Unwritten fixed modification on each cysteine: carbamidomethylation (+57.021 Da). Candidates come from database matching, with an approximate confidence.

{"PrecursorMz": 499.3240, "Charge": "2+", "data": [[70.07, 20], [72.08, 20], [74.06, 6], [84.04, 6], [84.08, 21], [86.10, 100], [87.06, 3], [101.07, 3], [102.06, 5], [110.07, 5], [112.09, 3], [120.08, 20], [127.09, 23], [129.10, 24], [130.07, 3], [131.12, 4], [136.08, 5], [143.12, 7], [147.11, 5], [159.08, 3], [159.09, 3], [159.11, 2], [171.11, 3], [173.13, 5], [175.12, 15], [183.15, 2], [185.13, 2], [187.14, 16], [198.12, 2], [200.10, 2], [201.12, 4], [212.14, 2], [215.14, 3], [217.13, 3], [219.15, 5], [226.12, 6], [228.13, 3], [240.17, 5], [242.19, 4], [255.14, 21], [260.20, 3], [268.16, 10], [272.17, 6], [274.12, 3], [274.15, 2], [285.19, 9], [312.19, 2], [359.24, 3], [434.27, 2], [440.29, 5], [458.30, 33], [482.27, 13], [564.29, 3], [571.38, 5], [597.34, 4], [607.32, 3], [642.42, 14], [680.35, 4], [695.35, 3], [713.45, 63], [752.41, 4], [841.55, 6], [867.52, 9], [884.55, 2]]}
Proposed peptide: IK(+43.01)AALPTLK
Chance of being right: 0.85
Could also be: none in contention
Formula: C46H84N12O12 | Calculated mass: 996.6332 Da | Precursor error: +0.3 ppm | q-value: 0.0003 | Organism: Pseudomonas aeruginosa | Measured neutral mass: 996.633 Da | Order not fixed by the main ion series: P6-T7
Identified fragments: immonium P = 70.07; immonium T = 74.06; immonium K-NH3 = 84.08; immonium L/I = 86.10; y1-H2O = 129.10; y1 = 147.11; AL internal = 185.13; TL-CO internal = 187.14; TL internal = 215.14; y2-H2O = 242.19; y2 = 260.20; b2-NH3 = 268.16; b2 = 285.19; LPT internal = 312.19; y8-NH3(2+) = 434.27; y4-H2O = 440.29; y4 = 458.30; y5 = 571.38; y6 = 642.42; y7 = 713.45; y8-NH3 = 867.52; y8 = 884.55

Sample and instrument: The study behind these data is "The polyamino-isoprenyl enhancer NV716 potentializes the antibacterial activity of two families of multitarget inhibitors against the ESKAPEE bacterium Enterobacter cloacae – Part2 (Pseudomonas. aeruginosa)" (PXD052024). This one is from Pseudomonas aeruginosa BWHPSA046. Experimental condition: strain: PAO1; material: total cell lysate; extract: streptavidin enrichment of desthiobiotin-clicked proteins. Digestion of the proteins employed trypsin. Tandem mass spectra were obtained on Q Exactive Plus. These are deconvoluted peaks, so an ion of higher charge, the precursor included, can appear at its 1+ m/z.